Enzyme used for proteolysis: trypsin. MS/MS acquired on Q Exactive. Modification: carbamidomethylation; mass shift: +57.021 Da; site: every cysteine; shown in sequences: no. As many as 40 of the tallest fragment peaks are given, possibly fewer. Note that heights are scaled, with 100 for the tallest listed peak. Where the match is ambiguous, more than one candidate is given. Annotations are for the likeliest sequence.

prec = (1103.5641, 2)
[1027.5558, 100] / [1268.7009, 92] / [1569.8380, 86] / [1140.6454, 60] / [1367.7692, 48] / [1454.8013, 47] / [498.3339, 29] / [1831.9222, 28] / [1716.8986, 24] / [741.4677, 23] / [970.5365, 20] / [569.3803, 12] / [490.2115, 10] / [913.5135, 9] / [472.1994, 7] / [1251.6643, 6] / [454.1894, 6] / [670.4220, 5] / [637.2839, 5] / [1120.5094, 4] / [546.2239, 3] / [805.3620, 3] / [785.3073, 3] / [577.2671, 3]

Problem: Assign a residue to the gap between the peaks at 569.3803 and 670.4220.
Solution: The residue mass of threonine (T) is 101.0477, which matches the gap of 101.0417.

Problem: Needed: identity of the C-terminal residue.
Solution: Arginine, i.e. R.

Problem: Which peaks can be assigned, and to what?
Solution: y5 = 569.38, y6 = 670.42, y7 = 741.47, y9 = 913.51, y10 = 970.54, y11 = 1027.56, y12 = 1140.65, y13 = 1268.70, y14 = 1367.77, y15 = 1454.80, y16 = 1569.84, y17 = 1716.90, y18 = 1831.92, b5 = 490.21, b6 = 637.28, y13-NH3 = 1251.66, b5-H2O = 472.20

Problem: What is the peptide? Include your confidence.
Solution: SSSLDFN[+0.9840]SVQLGGGDATAPLLR (prob. 0.90)

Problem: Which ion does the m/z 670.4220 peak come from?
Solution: Ion: y6. m/z: 670.4220. Corresponds to the last 6 residues (TAPLLR), charge 1+.

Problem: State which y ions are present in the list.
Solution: y5, y6, y7, y9, y10, y11, y12, y13, y14, y15, y16, y17 and y18.

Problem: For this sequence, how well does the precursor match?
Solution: Using the theoretical m/z of 1103.5529, one obtains an error of +10.1 ppm.

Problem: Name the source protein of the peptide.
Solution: Protein ASPARTIC PROTEASE IN GUARD CELL 1 (ASPG1, Q9LS40), residues 316 to 337 (not unique: other genes encoding it, 2).